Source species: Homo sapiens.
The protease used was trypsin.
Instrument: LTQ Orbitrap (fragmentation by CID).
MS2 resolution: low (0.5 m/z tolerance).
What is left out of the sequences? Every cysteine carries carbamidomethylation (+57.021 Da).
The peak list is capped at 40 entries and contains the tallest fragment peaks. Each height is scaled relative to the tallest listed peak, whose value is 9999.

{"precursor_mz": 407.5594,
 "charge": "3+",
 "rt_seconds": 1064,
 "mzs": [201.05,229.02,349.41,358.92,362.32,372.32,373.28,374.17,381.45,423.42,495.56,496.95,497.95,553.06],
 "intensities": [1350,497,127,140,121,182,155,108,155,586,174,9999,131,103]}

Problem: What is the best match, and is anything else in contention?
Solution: DIFELTGAARK (99%)

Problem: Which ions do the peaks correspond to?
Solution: 423.42 [y8(2+)] | 496.95 [y9(2+)] | 229.02 [b2] | 201.05 [a2]

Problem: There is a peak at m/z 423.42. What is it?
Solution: The peak at m/z 423.42 is y8(2+): the last 8 residues (ELTGAARK), charge 2+.

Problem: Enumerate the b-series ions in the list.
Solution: b2.

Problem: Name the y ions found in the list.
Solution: y8 and y9.

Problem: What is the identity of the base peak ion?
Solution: The peak at m/z 496.95 belongs to y9(2+), i.e. the last 9 residues (FELTGAARK), charge 2+.